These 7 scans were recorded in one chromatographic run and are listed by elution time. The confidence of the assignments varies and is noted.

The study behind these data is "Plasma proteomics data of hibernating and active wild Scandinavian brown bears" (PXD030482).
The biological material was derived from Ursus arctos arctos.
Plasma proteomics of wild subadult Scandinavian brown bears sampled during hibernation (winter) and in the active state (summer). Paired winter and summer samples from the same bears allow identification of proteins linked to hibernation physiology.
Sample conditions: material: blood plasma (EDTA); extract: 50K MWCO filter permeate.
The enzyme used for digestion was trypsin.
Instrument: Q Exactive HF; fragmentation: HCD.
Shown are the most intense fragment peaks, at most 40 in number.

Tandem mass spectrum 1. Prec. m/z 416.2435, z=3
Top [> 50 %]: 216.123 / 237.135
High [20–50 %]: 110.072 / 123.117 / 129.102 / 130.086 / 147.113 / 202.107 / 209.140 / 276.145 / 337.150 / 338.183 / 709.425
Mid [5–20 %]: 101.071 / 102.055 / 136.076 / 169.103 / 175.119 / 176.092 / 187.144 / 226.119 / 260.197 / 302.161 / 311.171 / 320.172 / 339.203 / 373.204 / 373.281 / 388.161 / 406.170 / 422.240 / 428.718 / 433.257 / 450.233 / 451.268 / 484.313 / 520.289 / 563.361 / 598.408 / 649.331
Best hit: HVTLS[-18.0106]EPQIIK
Match confidence: weak, 55%
Competing matches: HVTLSE[-18.0106]PQIIK (very weak, 25%); HVT[-18.0106]LSEPQIIK (very weak, 10%)
These differ only in where the modification sits.
Peak annotations, assuming the first: 101.07 (Q immonium), 102.06 (E immonium), 110.07 (H immonium), 129.10 (y1-H2O), 130.09 (y1-NH3), 147.11 (y1), 187.14 (y3^2), 209.14 (a2), 226.12 (int. PQ), 237.14 (b2), 260.20 (y2), 320.17 (b3-H2O), 338.18 (b3), 339.20 (int. PQI), 373.28 (y3), 428.72 (b8-H2O^2), 433.26 (b4-H2O), 451.27 (b4), 484.31 (y4-NH3), 520.29 (b5), 649.33 (b6), 709.43 (y6-H2O)

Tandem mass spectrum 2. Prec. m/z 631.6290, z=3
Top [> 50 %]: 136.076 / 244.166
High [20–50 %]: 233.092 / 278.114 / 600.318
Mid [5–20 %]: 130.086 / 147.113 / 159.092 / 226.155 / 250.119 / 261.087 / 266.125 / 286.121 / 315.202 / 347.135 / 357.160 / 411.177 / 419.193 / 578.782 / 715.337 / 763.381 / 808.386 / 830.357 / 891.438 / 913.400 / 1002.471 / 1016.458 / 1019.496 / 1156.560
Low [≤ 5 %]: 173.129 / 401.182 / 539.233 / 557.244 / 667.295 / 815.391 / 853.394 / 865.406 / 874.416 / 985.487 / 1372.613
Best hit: YNSVSWHQQYPGMAPK
Match confidence: moderate, 75%
Peak annotations: 130.09 (y1-NH3), 136.08 (Y immonium), 147.11 (y1), 159.09 (W immonium), 226.16 (y2-H2O), 244.17 (y2), 250.12 (a2), 261.09 (b2-NH3), 266.13 (int. HQ), 278.11 (b2), 286.12 (int. PGM), 315.20 (y3), 347.14 (b3-H2O), 357.16 (int. PGMA), 411.18 (int. SWH), 539.23 (int. SWHQ), 557.24 (b9-NH3^2), 578.78 (y10^2), 600.32 (y6), 715.34 (y12^2), 763.38 (y7), 808.39 (y14^2), 865.41 (y15^2), 874.42 (y8-NH3), 891.44 (y8), 1002.47 (y9-NH3), 1019.50 (y9), 1156.56 (y10), 1372.61 (b11-H2O)

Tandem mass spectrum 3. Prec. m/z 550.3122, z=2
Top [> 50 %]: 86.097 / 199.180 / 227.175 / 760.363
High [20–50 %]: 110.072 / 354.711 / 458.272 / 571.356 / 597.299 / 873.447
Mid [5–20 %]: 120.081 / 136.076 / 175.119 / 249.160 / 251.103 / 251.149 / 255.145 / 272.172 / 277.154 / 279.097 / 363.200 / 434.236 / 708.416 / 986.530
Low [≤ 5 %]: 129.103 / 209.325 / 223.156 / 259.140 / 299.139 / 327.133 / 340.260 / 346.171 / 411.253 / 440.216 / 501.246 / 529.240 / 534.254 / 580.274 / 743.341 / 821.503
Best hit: LLIYYASSR[+14.0157]
Match confidence: weak, 50%
Peak annotations: 86.10 (L/I immonium), 136.08 (Y immonium), 199.18 (a2), 227.18 (b2), 249.16 (int. IY-CO), 259.14 (y2-NH3), 277.15 (int. IY), 299.14 (int. YY-CO), 327.13 (int. YY), 340.26 (b3), 346.17 (y3-NH3), 363.20 (y3), 434.24 (y4), 440.22 (int. IYY), 580.27 (y5-NH3), 597.30 (y5), 743.34 (y6-NH3), 760.36 (y6), 873.45 (y7), 986.53 (y8)

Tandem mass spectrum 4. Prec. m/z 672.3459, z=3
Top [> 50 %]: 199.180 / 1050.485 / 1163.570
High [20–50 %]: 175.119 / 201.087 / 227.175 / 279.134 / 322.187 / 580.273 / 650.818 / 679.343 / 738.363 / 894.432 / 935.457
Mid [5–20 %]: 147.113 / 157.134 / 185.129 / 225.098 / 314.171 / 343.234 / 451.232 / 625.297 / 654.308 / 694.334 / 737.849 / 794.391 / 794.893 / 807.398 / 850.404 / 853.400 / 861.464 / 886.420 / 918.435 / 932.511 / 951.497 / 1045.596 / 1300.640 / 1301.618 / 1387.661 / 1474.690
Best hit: LLAELSSHLDQQVEEFR isolated at M+1
Match confidence: very strong, 99%
Peak annotations: 157.13 (int. LA-CO), 175.12 (y1), 185.13 (int. LA), 199.18 (a2), 201.09 (int. AE), 225.10 (int. SH), 227.18 (b2), 314.17 (int. LAE), 322.19 (y2), 451.23 (y3), 580.27 (y4), 650.82 (y10^2), 679.34 (y5), 694.33 (y11^2), 737.85 (y12^2), 794.39 (y13^2), 794.89 (y13^2 isotope), 807.40 (y6), 850.40 (y14-NH3^2), 894.43 (y15^2), 918.44 (y7-NH3), 935.46 (y7), 1050.49 (y8), 1163.57 (y9), 1300.64 (y10), 1387.66 (y11), 1474.69 (y12)

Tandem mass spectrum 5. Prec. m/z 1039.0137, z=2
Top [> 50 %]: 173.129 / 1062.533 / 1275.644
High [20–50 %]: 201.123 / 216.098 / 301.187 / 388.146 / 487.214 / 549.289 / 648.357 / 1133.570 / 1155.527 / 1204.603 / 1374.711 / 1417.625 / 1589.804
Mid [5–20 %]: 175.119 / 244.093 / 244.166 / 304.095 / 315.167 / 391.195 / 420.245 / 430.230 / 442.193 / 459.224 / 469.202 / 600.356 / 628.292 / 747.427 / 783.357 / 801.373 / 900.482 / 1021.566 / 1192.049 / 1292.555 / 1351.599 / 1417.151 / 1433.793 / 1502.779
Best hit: GSQDVSQVAAAGEEVVESSVK isolated at M+1
Match confidence: very strong, 99%
Peak annotations: 216.10 (int. SQ), 244.09 (int. QD), 315.17 (int. VSQ), 388.15 (b4), 420.25 (y4), 469.20 (b5-H2O), 487.21 (b5), 549.29 (y5), 648.36 (y6), 747.43 (y7), 783.36 (b8-H2O), 801.37 (b8), 1062.53 (y10), 1133.57 (y11), 1204.60 (y12), 1275.64 (y13), 1374.71 (y14), 1502.78 (y15), 1589.80 (y16)

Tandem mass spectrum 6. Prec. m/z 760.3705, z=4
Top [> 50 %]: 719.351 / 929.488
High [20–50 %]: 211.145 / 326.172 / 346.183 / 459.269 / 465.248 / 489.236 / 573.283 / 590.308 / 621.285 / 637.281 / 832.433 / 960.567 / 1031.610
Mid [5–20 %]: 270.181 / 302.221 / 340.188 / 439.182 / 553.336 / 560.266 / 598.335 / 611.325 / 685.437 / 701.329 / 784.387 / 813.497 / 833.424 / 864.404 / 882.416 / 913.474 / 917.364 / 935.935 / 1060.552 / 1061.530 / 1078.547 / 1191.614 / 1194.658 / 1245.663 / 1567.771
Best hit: GMADQDGLEPVIDKPPEDSLPLEMLGNR isolated at M+2
Match confidence: strong, 85%
Peak annotations: 211.15 (int. LP), 326.17 (int. EPV), 340.19 (int. LEP), 346.18 (y3), 439.18 (int. PPED), 459.27 (y4), 465.25 (y8^2), 553.34 (int. PVIDK), 573.28 (y5-NH3), 590.31 (y5), 701.33 (y6-H2O), 719.35 (y6), 784.39 (y14^2), 832.43 (y7), 917.36 (b9), 929.49 (y8), 1060.55 (y19^2), 1567.77 (y14)

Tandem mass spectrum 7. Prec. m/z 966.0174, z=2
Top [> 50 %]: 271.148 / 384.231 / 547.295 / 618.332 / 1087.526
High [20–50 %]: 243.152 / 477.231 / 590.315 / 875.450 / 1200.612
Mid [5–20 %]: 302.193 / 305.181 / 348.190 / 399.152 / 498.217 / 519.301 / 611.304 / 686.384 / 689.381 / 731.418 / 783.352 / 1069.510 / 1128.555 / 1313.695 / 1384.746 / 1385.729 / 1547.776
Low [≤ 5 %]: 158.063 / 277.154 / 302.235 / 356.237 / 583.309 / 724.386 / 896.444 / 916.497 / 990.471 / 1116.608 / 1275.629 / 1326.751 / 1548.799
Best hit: [+26.0157]-MLIYAILPDGEVIGDSAK
Match confidence: strong, 90%
Peak annotations: 158.06 (b1), 243.15 (a2), 271.15 (b2), 277.15 (int. IY), 305.18 (y3), 348.19 (int. IYA), 356.24 (a3), 384.23 (b3), 399.15 (int. PDGE), 477.23 (y5), 498.22 (int. PDGEV), 519.30 (a4), 547.30 (b4), 590.32 (y6), 611.30 (int. PDGEVI), 618.33 (b5), 689.38 (y7), 731.42 (b6), 875.45 (y9), 990.47 (y10), 1069.51 (y11-H2O), 1087.53 (y11), 1200.61 (y12), 1313.70 (y13)